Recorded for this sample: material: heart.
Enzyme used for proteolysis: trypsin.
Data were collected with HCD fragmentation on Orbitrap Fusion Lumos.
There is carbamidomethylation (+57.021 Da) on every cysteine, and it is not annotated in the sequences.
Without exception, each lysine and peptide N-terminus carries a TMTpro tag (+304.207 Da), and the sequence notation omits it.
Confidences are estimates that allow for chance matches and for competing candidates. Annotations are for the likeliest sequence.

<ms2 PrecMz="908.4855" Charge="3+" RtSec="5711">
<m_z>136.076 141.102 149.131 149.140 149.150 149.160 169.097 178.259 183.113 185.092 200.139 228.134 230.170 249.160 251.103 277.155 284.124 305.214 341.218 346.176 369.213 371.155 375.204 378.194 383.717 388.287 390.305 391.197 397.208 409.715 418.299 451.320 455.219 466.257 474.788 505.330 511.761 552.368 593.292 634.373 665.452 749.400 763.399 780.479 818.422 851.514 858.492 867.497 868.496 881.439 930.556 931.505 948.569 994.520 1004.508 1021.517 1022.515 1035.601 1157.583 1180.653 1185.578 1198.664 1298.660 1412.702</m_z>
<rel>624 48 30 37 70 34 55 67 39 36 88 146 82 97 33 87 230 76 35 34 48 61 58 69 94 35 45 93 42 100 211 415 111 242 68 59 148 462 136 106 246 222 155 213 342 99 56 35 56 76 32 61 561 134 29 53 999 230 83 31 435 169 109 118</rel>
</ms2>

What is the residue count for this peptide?
Residue count: 18.

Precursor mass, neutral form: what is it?
Neutral mass: 2722.435 Da; formula: (m/z − 1.00728) × 3.

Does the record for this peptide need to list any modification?
No modifications to list.

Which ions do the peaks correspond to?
[(136.076, "Imm-Y"), (141.102, "int PA-CO"), (169.097, "int PA"), (185.092, "int SP"), (200.139, "int LN-CO"), (228.134, "int LN"), (249.160, "int LY-CO"), (251.103, "int YS"), (277.155, "int LY"), (284.124, "int PAD"), (305.214, "intact tag"), (341.218, "int LNI"), (371.155, "int SPAD"), (390.305, "a1"), (391.197, "int YLN"), (397.208, "int PADL"), (418.299, "b1"), (451.320, "y1"), (474.788, "y6^2"), (505.330, "b2"), (552.368, "y2"), (634.373, "b3"), (665.452, "y3"), (749.400, "b4"), (780.479, "y4"), (851.514, "y5"), (930.556, "y6-H2O"), (948.569, "y6"), (994.520, "a6"), (1004.508, "b6-H2O"), (1022.515, "b6"), (1035.601, "y7"), (1157.583, "a7"), (1180.653, "y8-H2O"), (1185.578, "b7"), (1198.664, "y8"), (1298.660, "b8"), (1412.702, "b9")]

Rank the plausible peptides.
ISEDCLYLNIYSPADLTK, 0.99